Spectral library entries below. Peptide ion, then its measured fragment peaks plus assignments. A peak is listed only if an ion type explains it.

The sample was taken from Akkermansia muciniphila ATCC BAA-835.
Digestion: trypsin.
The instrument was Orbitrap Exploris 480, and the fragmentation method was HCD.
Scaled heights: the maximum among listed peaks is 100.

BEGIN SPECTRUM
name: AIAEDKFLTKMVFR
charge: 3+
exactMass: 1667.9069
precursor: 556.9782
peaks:
1) 742.900 <100> y12++
2) 157.134 <88> a2+
3) 120.081 <28> immonium F
4) 894.525 <28> y7+
5) 781.439 <28> y6+
6) 1041.594 <26> y8+
7) 185.129 <25> b2+
8) 552.296 <25> y4+
9) 642.860 <22> y10++
10) 707.382 <17> y11++
11) 504.279 <16> internal DKFL
12) 175.119 <15> y1+
13) 585.348 <14> y9++
14) 244.129 <14> internal DK
15) 680.389 <13> y5+
16) 495.606 <12> y12+++
17) 698.376 <10> y11-H2O++
18) 734.394 <9> y12-NH3++
19) 733.900 <8> y12-H2O++
20) 421.260 <7> y3+
21) 104.053 <7> immonium M
22) 197.129 <6> internal LT-H2O
23) 533.301 <6> y13+++
24) 102.055 <5> immonium E
25) 215.140 <5> internal LT
END SPECTRUM
Probability correct: 99%

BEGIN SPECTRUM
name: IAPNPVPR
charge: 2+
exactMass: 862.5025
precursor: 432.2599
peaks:
1) 468.293 <100> y4+
2) 340.198 <39> y6++
3) 679.389 <39> y6+
4) 582.336 <22> y5+
5) 157.134 <20> a2+
6) 175.119 <14> y1+
7) 272.172 <9> y2+
8) 185.128 <8> b2+
9) 750.424 <5> y7+
10) 375.717 <4> y7++
11) 255.145 <4> y2-NH3+
12) 234.650 <3> y4++
13) 291.672 <3> y5++
END SPECTRUM
Probability correct: 99%

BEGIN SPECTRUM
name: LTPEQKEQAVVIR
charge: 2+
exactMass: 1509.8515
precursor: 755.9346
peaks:
1) 648.867 <100> y11++
2) 814.479 <14> y7+
3) 1296.728 <13> y11+
4) 699.391 <11> y12++
5) 746.927 <11> p-H2O++
6) 942.574 <11> y8+
7) 1070.632 <8> y9+
8) 355.161 <7> internal PEQ
9) 640.356 <7> y11-NH3++
10) 685.435 <6> y6+
11) 535.820 <5> y9++
12) 527.308 <5> y9-NH3++
13) 227.102 <5> internal PE
14) 187.144 <5> a2+
15) 175.119 <4> y1+
16) 215.139 <4> b2+
17) 557.377 <4> y5+
18) 387.272 <3> y3+
19) 526.815 <3> y9-H2O++
20) 600.341 <3> y10++
21) 1199.683 <3> y10+
22) 483.257 <3> internal PEQK
23) 199.107 <3> internal TP
24) 591.338 <3> y10-H2O++
25) 639.864 <2> y11-H2O++
26) 486.340 <2> y4+
27) 288.202 <2> y2+
28) 612.299 <2> internal PEQKE
29) 1053.599 <1> y9-NH3+
30) 257.162 <1> internal QK
END SPECTRUM
Probability correct: 99%

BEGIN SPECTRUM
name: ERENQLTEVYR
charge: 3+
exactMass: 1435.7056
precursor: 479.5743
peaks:
1) 667.341 <100> y5+
2) 657.295 <67> b5+
3) 566.293 <46> y4+
4) 437.251 <30> y3+
5) 529.237 <22> b4+
6) 629.300 <15> a5+
7) 175.119 <13> y1+
8) 329.150 <13> b5++
9) 338.182 <12> y2+
10) 780.426 <11> y6+
11) 511.225 <8> b4-H2O+
12) 770.381 <8> b6+
13) 256.117 <8> b4-H2O++
14) 321.156 <8> y2-NH3+
15) 101.071 <8> immonium Q
16) 528.249 <8> internal RENQ
17) 548.279 <8> y4-H2O+
18) 742.380 <7> a6+
19) 102.055 <6> a1+
20) 640.272 <6> b5-NH3+
21) 639.288 <6> b5-H2O+
22) 231.098 <6> internal TE
23) 136.075 <5> immonium Y
24) 649.332 <5> y5-H2O+
25) 203.102 <4> internal TE-CO
26) 320.641 <4> b5-NH3++
27) 265.123 <4> b4++
28) 158.093 <3> y1-NH3+
29) 762.416 <3> y6-H2O+
30) 427.212 <3> b7-H2O++
31) 512.216 <3> b4-NH3+
32) 320.147 <3> b5-H2O++
33) 436.219 <3> b7++
34) 427.705 <3> b7-NH3++
35) 334.174 <3> y5++
END SPECTRUM
Probability correct: 90%